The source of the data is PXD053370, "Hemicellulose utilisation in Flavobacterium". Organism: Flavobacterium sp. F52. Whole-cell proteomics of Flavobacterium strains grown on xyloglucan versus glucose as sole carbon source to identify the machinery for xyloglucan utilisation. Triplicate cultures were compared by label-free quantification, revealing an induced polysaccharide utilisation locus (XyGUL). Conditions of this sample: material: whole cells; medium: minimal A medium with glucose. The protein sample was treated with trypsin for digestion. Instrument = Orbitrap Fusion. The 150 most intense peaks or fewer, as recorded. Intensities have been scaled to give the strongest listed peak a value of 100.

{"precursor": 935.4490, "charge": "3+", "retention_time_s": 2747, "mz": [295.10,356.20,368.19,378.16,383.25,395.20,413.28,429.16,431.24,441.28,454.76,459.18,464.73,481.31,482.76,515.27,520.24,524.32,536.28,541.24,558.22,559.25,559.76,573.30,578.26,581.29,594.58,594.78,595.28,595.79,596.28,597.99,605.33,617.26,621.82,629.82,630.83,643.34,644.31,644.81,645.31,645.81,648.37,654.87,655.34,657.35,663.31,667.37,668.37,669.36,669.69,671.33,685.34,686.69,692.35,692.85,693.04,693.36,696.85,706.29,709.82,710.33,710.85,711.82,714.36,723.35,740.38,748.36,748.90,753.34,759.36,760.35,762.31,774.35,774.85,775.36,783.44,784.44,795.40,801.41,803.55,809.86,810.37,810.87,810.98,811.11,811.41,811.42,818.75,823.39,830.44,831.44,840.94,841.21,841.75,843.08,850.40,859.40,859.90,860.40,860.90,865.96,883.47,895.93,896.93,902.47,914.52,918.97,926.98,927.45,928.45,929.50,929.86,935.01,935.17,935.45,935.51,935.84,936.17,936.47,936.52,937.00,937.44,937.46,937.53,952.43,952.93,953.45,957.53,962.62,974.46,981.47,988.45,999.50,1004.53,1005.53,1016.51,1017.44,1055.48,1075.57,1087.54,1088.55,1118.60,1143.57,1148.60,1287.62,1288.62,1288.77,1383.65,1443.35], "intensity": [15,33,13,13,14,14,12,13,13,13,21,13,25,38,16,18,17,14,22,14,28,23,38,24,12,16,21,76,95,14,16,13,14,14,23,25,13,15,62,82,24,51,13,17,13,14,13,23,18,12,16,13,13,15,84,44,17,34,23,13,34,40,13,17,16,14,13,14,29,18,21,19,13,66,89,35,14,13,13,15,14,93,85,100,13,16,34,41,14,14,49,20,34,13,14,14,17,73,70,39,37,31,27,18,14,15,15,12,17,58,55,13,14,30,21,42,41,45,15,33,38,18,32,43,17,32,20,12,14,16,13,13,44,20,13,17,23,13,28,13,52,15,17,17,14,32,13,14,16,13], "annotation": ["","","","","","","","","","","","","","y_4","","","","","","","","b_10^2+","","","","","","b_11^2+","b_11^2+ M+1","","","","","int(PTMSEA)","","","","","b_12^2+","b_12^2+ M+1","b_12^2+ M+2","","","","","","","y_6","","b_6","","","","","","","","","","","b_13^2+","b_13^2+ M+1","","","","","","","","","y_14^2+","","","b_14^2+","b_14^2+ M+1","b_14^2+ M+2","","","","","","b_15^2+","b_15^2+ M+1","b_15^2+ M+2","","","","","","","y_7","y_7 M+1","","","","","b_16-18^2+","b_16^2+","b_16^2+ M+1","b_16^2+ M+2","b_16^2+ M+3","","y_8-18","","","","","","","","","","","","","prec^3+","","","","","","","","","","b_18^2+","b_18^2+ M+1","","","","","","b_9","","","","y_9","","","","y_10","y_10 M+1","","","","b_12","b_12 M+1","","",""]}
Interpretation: SIHPHPTMSEAVMEAVADAYGEVIHL
Confidence in the match: 0.90
Alternative assignments: none
Modified residues: none | Elemental formula: C123H190N32O39S2 | Calculated monoisotopic mass: 2803.3309 Da | Explained intensity: 41% | Observed mass: 2803.325 Da | Order not shown by the fragments: S1-P6, T7-S9, G21-E22, V23-L26